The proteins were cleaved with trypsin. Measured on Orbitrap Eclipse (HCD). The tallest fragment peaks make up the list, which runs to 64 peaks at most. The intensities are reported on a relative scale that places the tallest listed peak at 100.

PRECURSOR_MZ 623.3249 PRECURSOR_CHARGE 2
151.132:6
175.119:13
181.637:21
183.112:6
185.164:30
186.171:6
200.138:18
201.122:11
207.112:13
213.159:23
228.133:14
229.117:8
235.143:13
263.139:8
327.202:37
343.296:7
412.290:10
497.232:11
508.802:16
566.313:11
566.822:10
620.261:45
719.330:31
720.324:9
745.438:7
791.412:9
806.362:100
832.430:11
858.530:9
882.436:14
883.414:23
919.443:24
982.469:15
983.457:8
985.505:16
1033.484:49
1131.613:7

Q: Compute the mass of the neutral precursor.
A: Mass (neutral) 1244.635 Da, computed as (m/z − 1.00728) × 2.

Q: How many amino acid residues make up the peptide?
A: Number of residues: 12.

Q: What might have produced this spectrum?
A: VLNISVGESGDR (99%)

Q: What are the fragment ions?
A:
y_1 175.12
IS-H2O internal 183.11
a_2 185.16
LN-CO internal 200.14
IS internal 201.12
b_2 213.16
LN internal 228.13
b_3 327.20
y_6 620.26
y_7 719.33
y_8 806.36
y_9 919.44
y_10 1033.48

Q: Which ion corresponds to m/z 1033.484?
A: At m/z 1033.484 the ion is y_10, which denotes the last 10 residues (NISVGESGDR), charge 1+.